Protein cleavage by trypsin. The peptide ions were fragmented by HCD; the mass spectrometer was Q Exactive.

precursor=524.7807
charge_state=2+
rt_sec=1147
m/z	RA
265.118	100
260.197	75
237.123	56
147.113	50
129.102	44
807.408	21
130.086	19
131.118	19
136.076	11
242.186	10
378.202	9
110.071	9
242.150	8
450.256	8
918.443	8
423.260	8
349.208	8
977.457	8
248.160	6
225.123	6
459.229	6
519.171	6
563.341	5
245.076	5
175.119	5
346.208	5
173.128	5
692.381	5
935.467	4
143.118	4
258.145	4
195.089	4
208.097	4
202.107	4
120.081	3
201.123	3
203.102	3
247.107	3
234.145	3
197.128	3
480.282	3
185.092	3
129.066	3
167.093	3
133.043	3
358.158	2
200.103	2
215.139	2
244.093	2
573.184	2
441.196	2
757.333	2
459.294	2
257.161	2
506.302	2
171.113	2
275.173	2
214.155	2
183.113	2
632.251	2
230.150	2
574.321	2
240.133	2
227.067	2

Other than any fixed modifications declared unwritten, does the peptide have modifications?
No, there is none to report.

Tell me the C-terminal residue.
The residue is lysine (K).

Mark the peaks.
147.113 [y1] | 129.102 [y1-H2O] | 807.408 [y7] | 130.086 [y1-NH3] | 242.150 [b2] | 450.256 [y4] | 918.443 [y8-NH3] | 349.208 [y3] | 248.160 [y2] | 225.123 [b2-NH3] | 459.229 [y8-H2O(2+)] | 563.341 [y5] | 692.381 [y6] | 935.467 [y8] | 358.158 [internal DEL] | 214.155 [a2] | 230.150 [y2-H2O]

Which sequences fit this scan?
1. LQDELTTTK - confident

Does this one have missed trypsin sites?
None were missed.

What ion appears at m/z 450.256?
The peak at m/z 450.256 is assigned to y4, which represents the last 4 residues (TTTK), charge 1+.

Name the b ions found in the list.
b2.

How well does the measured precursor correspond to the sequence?
The m/z calculates to 524.7797, so the error is +1.9 ppm.